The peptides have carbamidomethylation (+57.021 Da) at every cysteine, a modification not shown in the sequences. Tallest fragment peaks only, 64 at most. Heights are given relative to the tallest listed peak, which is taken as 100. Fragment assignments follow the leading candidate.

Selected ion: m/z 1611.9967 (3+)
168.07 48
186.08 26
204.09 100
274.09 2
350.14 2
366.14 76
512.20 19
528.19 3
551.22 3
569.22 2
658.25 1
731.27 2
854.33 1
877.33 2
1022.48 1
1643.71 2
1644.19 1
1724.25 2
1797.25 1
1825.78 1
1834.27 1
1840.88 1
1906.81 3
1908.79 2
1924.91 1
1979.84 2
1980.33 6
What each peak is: none
Likeliest peptide: no confident match

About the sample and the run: Proteolysis: trypsin. Fragmentation was done with HCD.